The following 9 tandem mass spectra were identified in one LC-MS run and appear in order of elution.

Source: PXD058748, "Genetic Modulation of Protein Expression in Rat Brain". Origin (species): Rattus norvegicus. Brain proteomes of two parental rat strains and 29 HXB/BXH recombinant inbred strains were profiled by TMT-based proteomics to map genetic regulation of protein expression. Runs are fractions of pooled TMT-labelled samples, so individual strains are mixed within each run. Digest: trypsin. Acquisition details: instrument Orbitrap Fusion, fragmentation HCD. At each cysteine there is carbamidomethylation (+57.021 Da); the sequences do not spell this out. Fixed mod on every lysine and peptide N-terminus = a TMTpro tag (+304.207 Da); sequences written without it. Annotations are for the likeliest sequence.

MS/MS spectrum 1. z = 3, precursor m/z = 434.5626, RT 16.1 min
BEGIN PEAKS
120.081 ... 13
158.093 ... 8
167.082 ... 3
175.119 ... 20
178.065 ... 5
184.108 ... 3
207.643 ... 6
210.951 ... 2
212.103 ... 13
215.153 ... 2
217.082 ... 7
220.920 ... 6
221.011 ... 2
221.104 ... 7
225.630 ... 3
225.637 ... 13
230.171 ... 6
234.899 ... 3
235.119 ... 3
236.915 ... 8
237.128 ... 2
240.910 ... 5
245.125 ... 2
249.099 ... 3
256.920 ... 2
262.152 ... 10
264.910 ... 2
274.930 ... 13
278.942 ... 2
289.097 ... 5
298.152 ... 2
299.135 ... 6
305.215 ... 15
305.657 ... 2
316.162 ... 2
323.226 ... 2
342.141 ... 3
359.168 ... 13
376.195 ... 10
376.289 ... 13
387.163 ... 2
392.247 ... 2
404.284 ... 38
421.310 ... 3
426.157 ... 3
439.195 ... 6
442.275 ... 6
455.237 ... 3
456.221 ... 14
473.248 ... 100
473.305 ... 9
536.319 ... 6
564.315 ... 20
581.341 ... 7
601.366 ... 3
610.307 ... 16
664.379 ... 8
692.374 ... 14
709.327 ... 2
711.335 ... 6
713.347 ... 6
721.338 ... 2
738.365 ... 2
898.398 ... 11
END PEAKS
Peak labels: y1 (175.12), y2 (262.15), y3 (376.20), y4 (473.25), y4++ (237.13), y5 (610.31), y5++ (305.66), y6 (738.37), y7 (898.40), b1 (404.28), b2 (564.32), b3 (692.37), y1-NH3 (158.09), y2-NH3 (245.13), y3-NH3 (359.17), y4-H2O (455.24), y4-NH3 (456.22), y6-NH3 (721.34), a1 (376.29), a2 (536.32), a3 (664.38), int PN-CO (184.11), int PN (212.10), int HP (235.12), int CQ (289.10), int PNS (299.14), int CQH (426.16), intact tag (305.22)
Best match: VCQHPNSR, 0.99
Molecular formula: C47[13C]7H89N17[15N]2O16S | Precursor error: +2.2 ppm | Order not fixed by the main ion series: none

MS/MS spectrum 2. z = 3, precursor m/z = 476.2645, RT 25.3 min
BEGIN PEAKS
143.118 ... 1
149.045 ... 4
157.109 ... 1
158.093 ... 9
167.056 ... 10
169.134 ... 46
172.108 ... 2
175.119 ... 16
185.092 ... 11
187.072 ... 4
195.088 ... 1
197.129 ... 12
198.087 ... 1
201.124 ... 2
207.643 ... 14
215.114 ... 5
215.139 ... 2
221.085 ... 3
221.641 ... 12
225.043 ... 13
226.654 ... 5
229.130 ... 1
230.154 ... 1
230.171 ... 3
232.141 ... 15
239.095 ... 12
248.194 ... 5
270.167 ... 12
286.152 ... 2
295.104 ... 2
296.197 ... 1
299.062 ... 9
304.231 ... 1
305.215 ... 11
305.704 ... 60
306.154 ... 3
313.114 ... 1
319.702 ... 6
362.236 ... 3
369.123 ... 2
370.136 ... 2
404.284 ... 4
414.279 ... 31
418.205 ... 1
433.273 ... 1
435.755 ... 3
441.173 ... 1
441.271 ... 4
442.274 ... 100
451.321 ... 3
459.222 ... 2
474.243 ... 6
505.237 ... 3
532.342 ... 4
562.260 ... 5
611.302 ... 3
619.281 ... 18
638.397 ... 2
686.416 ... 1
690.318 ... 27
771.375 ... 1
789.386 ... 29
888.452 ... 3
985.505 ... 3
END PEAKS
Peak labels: y1 (175.12), y2 (232.14), y4 (418.21), y5 (505.24), y6 (562.26), y7 (619.28), y8 (690.32), y9 (789.39), y10 (888.45), y11 (985.51), b1 (442.27), b1++ (221.64), b2++ (270.17), b3 (638.40), b3++ (319.70), y1-H2O (157.11), y1-NH3 (158.09), y2-NH3 (215.11), y9-H2O (771.38), a1 (414.28), int PV-CO (169.13), int GE (187.07), int PV (197.13), int PVV (296.20), intact tag (305.22)
Best match: HPVVAGGSGEGR, 0.99
Molecular formula: C54[13C]7H100N18[15N]2O19 | Precursor error: +4.7 ppm | Order not fixed by the main ion series: G9-E10

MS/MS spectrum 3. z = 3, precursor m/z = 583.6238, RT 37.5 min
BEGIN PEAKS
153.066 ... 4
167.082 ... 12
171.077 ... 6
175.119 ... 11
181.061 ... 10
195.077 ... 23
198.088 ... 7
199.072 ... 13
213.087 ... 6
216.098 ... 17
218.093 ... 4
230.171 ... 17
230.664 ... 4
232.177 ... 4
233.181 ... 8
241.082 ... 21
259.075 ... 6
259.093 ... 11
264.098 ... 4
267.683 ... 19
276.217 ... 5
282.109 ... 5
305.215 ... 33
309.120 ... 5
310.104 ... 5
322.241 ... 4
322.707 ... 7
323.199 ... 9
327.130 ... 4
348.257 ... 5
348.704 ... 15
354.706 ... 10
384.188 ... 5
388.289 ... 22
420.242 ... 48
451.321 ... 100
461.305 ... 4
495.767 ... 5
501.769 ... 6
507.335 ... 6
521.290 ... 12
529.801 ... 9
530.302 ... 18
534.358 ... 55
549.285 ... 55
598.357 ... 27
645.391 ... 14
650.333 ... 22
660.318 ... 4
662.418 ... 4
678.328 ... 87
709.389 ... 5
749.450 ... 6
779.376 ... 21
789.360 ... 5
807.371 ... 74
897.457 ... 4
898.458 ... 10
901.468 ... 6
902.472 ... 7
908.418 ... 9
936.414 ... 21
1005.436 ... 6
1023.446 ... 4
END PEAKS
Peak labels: y1 (451.32), y2 (598.36), b1 (420.24), b2 (549.29), b3 (678.33), b4 (807.37), b5 (936.41), b6 (1023.45), y2-CH4SO (534.36), y3-CH4SO (662.42), y3-NH3 (709.39), y4-CH4SO (749.45), b3-H2O (660.32), b4-H2O (789.36), b6-H2O (1005.44), a2 (521.29), a3 (650.33), a4 (779.38), a5 (908.42), int SQ-H2O (198.09), int SQ (216.10), int EE-H2O (241.08), int EE (259.09), intact tag (305.22)
Best match: DEEEESQM[Oxidation]K, 0.99
Molecular formula: C59[13C]14H119N13[15N]4O29S | Precursor error: +3.7 ppm | Order not fixed by the main ion series: none

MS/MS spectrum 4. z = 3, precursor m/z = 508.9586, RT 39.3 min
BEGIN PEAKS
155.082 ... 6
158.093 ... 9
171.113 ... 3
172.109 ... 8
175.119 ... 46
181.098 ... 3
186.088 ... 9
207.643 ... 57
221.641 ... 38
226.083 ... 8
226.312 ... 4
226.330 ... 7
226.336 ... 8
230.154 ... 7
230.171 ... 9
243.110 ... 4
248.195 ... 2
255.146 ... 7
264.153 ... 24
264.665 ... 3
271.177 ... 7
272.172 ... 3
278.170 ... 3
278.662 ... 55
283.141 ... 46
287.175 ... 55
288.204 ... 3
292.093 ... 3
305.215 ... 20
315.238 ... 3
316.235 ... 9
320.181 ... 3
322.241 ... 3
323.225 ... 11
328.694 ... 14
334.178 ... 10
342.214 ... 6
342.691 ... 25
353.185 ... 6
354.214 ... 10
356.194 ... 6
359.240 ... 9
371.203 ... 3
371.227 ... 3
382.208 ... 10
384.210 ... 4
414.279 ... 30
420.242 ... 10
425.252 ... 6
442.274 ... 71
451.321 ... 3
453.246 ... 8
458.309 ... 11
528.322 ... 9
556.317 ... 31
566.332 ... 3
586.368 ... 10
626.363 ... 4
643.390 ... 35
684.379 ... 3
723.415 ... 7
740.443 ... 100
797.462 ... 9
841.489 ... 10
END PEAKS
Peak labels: y1 (175.12), y2 (288.20), y3 (359.24), y4 (458.31), y5 (586.37), y6 (643.39), y7 (740.44), y8 (841.49), b1 (442.27), b1++ (221.64), b2 (556.32), b2++ (278.66), b3 (684.38), b3++ (342.69), y1-NH3 (158.09), y2-NH3 (271.18), y3-NH3 (342.21), y6-NH3 (626.36), y7-NH3 (723.42), b3-NH3++ (334.18), b4-H2O++ (384.21), a1 (414.28), a2 (528.32), int PG (155.08), int VA (171.11), int GQ (186.09), int NQ (243.11), int PGQ (283.14), int GQVA (356.19), int PGQV (382.21), int PGQVA (453.25), int PGQVAL (566.33), intact tag (305.22)
Best match: HNQTPGQVALR, 0.99
Molecular formula: C59[13C]7H110N20[15N]2O19 | Precursor error: +3.0 ppm | Order not fixed by the main ion series: none

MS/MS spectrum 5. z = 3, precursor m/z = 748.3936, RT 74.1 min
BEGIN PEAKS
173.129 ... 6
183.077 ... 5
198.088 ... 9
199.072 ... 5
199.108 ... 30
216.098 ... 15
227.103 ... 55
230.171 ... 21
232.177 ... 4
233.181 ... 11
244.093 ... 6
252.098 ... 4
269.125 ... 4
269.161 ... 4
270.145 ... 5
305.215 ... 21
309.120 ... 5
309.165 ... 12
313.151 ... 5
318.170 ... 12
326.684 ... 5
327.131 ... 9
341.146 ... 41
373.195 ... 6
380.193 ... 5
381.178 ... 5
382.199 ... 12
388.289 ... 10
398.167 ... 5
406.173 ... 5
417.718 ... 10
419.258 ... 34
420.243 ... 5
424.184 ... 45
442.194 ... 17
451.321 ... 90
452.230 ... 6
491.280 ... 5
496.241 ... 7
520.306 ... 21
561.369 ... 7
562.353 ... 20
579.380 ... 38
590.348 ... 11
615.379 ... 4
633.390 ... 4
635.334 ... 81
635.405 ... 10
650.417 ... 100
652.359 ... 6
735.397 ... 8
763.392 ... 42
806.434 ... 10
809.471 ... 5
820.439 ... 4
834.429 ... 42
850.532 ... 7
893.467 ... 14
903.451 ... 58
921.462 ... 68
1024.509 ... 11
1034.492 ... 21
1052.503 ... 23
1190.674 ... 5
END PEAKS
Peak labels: y1 (451.32), y2 (579.38), y3 (650.42), y5 (850.53), y8 (1190.67), b1 (419.26), b2 (520.31), b3 (635.33), b4 (763.39), b5 (834.43), b6 (921.46), b7 (1052.50), y2-H2O (561.37), y2-NH3 (562.35), y3-NH3 (633.39), y9-H2O++ (652.36), b6-H2O (903.45), b7-H2O (1034.49), a4 (735.40), a5 (806.43), a6 (893.47), a7 (1024.51), int NT-H2O (198.09), int PE-CO (199.11), int NT (216.10), int PE (227.10), int DQ (244.09), int PEN (341.15), int PENT (442.19), intact tag (305.22)
Best match: NTDQASMPENTVAQK as its M+1 isotope, 0.90
Molecular formula: C81[13C]14H158N22[15N]4O33S | Order not fixed by the main ion series: P8-N10, T11-V12

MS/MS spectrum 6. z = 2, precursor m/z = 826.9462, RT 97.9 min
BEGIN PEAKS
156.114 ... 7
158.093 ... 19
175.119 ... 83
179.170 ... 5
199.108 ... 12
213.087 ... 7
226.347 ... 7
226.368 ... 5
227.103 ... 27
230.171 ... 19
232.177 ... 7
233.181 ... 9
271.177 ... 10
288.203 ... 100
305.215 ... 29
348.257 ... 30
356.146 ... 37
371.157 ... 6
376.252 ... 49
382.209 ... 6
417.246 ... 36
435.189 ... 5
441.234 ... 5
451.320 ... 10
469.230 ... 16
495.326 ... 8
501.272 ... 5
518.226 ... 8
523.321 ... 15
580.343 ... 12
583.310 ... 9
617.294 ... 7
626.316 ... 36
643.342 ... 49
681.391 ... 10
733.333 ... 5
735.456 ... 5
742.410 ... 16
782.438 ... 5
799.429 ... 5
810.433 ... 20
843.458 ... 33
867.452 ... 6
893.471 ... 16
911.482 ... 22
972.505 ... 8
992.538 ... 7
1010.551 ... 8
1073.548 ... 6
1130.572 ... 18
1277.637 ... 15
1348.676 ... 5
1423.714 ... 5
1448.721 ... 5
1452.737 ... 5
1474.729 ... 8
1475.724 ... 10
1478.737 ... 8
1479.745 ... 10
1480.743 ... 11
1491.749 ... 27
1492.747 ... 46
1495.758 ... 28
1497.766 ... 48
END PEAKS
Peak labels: y1 (175.12), y2 (288.20), y3 (417.25), y5 (643.34), y6 (742.41), y7 (843.46), y8 (972.51), y9 (1073.55), y10 (1130.57), y11 (1277.64), b1 (376.25), b2 (523.32), b3 (580.34), b4 (681.39), b5 (810.43), b6 (911.48), b7 (1010.55), y1-NH3 (158.09), y2-NH3 (271.18), y5-NH3 (626.32), b6-H2O (893.47), b7-H2O (992.54), a1 (348.26), a2 (495.33), a5 (782.44), int PE-CO (199.11), int PE (227.10), int PEE (356.15), int FGTE (435.19), int PEEL (469.23), intact tag (305.22)
Best match: AFGTETVPEELR, 0.99
Molecular formula: C67[13C]7H118N16[15N]2O24 | Precursor error: +2.2 ppm | Order not fixed by the main ion series: P8-E9

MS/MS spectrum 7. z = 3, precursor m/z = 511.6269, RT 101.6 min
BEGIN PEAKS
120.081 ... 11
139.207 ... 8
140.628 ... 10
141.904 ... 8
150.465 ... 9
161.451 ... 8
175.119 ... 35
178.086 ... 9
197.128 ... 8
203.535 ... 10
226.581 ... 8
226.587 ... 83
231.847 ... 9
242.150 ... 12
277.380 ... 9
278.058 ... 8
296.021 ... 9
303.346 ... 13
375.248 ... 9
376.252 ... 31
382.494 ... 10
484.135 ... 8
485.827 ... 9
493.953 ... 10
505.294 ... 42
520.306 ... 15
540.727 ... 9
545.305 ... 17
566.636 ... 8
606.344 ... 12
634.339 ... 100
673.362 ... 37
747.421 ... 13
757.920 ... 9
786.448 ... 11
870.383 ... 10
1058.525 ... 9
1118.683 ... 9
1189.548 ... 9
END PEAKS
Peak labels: y1 (175.12), y4 (545.31), y5 (673.36), y6 (786.45), b1 (376.25), b2 (505.29), b3 (634.34), b4 (747.42), a3 (606.34), int IQ (242.15)
Best match: AEELIQEIQR, 0.99
Molecular formula: C60[13C]7H114N16[15N]2O22 | Precursor error: +3.8 ppm | Order not fixed by the main ion series: E7-Q9

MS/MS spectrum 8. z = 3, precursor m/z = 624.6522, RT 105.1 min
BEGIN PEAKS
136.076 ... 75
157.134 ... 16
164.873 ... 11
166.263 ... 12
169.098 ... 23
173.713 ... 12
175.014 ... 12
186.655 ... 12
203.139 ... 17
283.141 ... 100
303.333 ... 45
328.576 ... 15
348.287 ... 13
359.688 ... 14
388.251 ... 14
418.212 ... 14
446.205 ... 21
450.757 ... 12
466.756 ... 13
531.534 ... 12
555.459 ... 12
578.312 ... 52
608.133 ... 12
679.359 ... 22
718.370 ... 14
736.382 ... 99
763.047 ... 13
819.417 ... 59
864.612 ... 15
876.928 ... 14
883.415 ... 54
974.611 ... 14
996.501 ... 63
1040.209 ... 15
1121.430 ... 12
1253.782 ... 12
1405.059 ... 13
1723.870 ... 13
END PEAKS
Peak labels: y2 (203.14), b3 (578.31), b4 (679.36), b5 (736.38), b6 (883.42), b7 (996.50), b5-H2O (718.37), b6-CH4SO (819.42), int PA (169.10), int PAN (283.14), int PANY (446.21), Imm-Y (136.08)
Best match: TGDTGM[Oxidation]LPANYVEAI, 0.90
Molecular formula: C75[13C]7H131N17[15N]2O28S | Precursor error: +2.2 ppm | Order not fixed by the main ion series: T1-D3, P8-E13, A14-I15

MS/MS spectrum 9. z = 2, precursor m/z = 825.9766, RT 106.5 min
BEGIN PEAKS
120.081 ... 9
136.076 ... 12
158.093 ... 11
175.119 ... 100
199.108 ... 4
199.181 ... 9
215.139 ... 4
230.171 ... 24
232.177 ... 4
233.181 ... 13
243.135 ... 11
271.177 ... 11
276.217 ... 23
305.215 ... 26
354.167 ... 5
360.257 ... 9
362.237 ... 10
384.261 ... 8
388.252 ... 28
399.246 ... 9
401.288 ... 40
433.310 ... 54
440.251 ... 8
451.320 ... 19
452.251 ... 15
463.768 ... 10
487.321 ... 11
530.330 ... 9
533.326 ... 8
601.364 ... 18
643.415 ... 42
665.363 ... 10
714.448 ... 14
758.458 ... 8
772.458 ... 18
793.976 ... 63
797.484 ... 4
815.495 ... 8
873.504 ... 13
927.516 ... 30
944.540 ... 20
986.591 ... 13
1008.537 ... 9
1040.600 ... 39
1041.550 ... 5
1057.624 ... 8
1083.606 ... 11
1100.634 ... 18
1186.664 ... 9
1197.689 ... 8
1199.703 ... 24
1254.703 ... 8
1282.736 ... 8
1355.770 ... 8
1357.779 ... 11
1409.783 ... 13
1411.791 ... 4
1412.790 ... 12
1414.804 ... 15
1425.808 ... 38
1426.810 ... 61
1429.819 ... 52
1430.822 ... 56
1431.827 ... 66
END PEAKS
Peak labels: y1 (175.12), y3 (401.29), y4 (530.33), y5 (643.42), y6 (772.46), y7 (873.50), y8 (986.59), y9 (1100.63), y10 (1199.70), b1 (452.25), b3 (665.36), b6 (1008.54), y1-NH3 (158.09), y2-NH3 (271.18), y3-NH3 (384.26), y9-NH3 (1083.61), b2-CH4SO (487.32), b3-CH4SO (601.36), b4-CH4SO (714.45), b5-CH4SO (815.50), b6-CH4SO (944.54), b7-CH4SO (1057.62), b8-CH4SO (1186.66), precursor-CH4SO++ (793.98), intact tag (305.22)
Best match: M[Oxidation]VNLTELELIR, 0.99
Molecular formula: C66[13C]7H128N16[15N]2O22S | Precursor error: +2.4 ppm | Order not fixed by the main ion series: none